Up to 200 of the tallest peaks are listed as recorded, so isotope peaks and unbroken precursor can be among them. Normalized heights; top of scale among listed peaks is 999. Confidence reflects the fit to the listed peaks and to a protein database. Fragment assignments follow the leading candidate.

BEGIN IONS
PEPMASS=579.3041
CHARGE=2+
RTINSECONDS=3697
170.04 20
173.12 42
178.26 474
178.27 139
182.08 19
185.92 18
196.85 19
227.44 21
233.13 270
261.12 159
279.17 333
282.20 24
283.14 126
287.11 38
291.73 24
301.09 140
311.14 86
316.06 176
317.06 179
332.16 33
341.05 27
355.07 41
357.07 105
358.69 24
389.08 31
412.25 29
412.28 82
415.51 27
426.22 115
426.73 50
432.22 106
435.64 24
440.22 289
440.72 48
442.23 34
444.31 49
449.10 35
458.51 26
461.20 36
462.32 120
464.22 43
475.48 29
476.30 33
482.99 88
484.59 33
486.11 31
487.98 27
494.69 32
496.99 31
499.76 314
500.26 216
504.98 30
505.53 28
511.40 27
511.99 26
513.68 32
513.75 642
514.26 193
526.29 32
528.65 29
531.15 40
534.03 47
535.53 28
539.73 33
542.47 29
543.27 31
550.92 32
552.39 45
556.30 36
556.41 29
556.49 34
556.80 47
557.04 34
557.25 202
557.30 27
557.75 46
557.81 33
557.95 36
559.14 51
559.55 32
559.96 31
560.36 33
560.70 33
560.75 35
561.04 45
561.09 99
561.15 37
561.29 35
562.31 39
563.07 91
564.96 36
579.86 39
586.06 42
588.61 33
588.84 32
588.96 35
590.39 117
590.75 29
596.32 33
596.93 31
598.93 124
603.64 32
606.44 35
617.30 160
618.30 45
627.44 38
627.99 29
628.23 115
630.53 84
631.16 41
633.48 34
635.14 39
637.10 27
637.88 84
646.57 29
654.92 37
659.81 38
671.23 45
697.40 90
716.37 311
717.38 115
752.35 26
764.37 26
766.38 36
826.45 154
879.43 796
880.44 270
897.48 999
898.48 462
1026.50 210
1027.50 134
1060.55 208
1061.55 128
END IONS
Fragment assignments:
279.17: y2 +FL
442.23: y3 +Y
697.40: y5 +RV
826.45: y6 +E
897.48: y7 +A
1060.55: y8 +Y
261.12: b2 +PY
332.16: b3 +A
461.20: b4 +E
617.30: b5 +R
716.37: b6 +V
358.69: b6^2+
879.43: b7 +Y
440.22: b7^2+
1026.50: b8 +F
513.75: b8^2+
233.13: a2
283.14: YF-28 internal
311.14: YF internal
440.72: b7^2+ iso1
514.26: b8^2+ iso1
618.30: b5 iso1
717.38: b6 iso1
880.44: b7 iso1
898.48: y7 iso1
1027.50: b8 iso1
1061.55: y8 iso1
Peptide: PYAERVYFL
Confidence: high
Other contenders: nothing close
PTMs: none | Elemental formula: C57H80N12O14 | Theoretical neutral mass: 1156.5917 Da | Precursor error: +1.7 ppm | Explained intensity: 51% | From protein: CD226 antigen (CD226, Q15762) | Residues: 74-82 | Precursor neutral mass: 1156.594 Da | Order not shown by the fragments: none

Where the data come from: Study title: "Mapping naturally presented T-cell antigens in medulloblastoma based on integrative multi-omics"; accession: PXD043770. Taxon: Homo sapiens. Protease digestion: not performed. MS2 spectra: CID, acquired on Orbitrap Fusion Lumos.